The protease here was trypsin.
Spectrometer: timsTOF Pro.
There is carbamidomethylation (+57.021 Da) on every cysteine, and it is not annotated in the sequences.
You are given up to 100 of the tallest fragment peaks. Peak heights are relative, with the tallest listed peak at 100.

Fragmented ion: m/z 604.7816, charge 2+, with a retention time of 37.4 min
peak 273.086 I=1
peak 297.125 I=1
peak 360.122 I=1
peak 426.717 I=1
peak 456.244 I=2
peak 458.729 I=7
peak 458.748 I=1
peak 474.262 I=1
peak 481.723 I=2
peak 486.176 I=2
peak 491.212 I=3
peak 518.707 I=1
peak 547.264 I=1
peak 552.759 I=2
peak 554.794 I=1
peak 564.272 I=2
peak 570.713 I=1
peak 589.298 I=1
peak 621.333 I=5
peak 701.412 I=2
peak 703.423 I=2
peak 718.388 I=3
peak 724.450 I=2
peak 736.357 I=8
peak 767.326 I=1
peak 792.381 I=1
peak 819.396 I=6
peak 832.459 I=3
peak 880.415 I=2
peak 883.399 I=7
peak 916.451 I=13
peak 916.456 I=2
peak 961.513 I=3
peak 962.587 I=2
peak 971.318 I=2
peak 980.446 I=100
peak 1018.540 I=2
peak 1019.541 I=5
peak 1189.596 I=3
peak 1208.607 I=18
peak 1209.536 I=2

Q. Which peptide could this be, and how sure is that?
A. DLPM(+15.99)DFDALR
Confidence in the match: 0.99
Other possibilities: -

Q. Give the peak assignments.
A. 980.446 (y8), 916.451 (y8-CH4SO), 736.357 (y6), 883.399 (y7), 819.396 (y7-CH4SO), 621.333 (y5), 481.723 (y8-H2O 2+), 360.122 (int(PM(+15.99)D)), 547.264 (y9 2+), 474.262 (y4)

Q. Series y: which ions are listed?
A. y4, y5, y6, y7, y8 and y9.